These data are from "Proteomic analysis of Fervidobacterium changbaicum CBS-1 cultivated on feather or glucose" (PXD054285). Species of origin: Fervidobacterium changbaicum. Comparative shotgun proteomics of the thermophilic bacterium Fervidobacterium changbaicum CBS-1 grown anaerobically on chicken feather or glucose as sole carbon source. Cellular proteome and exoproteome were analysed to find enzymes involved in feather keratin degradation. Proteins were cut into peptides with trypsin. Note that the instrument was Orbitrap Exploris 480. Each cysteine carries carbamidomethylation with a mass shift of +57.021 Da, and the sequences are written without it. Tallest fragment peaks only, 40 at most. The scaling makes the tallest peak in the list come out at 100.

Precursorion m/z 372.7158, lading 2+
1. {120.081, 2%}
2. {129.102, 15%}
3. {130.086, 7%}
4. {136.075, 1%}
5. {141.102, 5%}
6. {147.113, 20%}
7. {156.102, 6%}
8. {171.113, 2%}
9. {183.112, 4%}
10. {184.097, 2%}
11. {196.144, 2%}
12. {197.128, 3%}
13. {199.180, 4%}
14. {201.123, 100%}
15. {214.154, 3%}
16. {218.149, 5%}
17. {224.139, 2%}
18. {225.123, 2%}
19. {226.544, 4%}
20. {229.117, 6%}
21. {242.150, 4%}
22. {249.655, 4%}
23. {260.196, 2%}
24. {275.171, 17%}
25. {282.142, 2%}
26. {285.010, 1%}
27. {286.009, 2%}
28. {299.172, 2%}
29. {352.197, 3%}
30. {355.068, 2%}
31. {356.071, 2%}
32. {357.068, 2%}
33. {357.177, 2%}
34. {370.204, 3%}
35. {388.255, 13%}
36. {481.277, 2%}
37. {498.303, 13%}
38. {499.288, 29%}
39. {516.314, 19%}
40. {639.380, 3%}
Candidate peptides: {"DIQLGAK": "secure"}
Theoretical neutral mass: 743.4178 Da
Share of listed intensity explained: 76%
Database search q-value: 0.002
Taxon: Fervidobacterium changbaicum
Neutral mass: 743.417 Da
Cleavage: one end was not made by the enzyme
Order not fixed by the main ion series: D1-I2
Fragment assignments: 129.10: y1-H2O; 130.09: y1-NH3; 147.11: y1; 171.11: internal LG; 201.12: a2; 214.15: internal IQ-CO; 218.15: y2; 229.12: b2; 242.15: internal IQ; 275.17: y3; 299.17: internal QLG; 357.18: b3; 388.26: y4; 499.29: y5-NH3; 516.31: y5